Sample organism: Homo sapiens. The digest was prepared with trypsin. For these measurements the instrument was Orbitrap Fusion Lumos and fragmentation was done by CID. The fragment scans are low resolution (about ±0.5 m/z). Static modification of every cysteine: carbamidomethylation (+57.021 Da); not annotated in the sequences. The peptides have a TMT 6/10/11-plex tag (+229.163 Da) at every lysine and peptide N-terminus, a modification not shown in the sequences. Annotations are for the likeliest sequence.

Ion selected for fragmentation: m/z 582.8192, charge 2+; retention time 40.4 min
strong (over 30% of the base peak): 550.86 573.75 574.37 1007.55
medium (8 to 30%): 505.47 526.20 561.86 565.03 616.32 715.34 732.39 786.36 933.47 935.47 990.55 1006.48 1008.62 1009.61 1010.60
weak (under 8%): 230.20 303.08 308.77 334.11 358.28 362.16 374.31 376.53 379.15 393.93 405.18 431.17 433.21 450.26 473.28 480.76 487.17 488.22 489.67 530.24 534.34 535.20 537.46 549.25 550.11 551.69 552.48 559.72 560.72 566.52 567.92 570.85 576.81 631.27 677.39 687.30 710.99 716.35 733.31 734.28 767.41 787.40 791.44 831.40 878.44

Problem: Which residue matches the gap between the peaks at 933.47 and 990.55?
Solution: For a gap of 57.08, the match is glycine (G), with residue mass 57.02.

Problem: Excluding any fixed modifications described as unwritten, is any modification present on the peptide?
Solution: No, there is none to report.

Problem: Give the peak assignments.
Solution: 573.75 -> p-H2O++, 786.36 -> b6, 715.34 -> b5, 616.32 -> b4, 990.55 -> b8, 933.47 -> b7, 433.21 -> y4-NH3, 362.16 -> y3-NH3, 450.26 -> y4, 716.35 -> b5 iso1, 787.40 -> b6 iso1, 878.44 -> y8, 379.15 -> y3, 549.25 -> y5, 488.22 -> b3, 677.39 -> y6, 791.44 -> y7, 374.31 -> b2

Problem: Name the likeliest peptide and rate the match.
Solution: GSNQVAFGR, probability 99%